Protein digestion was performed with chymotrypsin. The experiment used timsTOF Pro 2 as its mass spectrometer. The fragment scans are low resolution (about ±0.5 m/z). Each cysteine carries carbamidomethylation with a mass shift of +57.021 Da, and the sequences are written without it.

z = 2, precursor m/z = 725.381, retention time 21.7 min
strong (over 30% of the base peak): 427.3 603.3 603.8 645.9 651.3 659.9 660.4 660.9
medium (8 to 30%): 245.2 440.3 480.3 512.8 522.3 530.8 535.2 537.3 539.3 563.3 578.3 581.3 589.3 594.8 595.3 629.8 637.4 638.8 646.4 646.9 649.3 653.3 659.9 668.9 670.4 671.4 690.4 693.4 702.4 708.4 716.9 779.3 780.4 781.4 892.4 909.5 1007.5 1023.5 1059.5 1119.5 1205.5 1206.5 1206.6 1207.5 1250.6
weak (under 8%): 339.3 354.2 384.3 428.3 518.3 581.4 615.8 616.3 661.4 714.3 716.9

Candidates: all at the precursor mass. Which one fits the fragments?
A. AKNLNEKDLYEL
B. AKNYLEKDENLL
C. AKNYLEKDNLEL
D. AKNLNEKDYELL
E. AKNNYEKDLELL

The peptide is AKNLNEKDYELL (D). Match counts for b and y ions: 9 for A, 5 for B, 4 for C, 11 for D and 6 for E.

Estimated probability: 99%
Assigned peaks: y2 = 245.2, b4 = 427.3, b4 13C = 428.3, y4 = 537.3, b10^2 = 603.3, b6-17 = 653.3, b11^2 = 659.9, b6 = 670.4, b6 13C = 671.4, y6 or b7-18 = 780.4, b7-17 = 781.4, y7-17 = 892.4, y7 = 909.5, y8 = 1023.5, b9-17 = 1059.5, b10 = 1205.5, b10 13C = 1206.5, y10 = 1250.6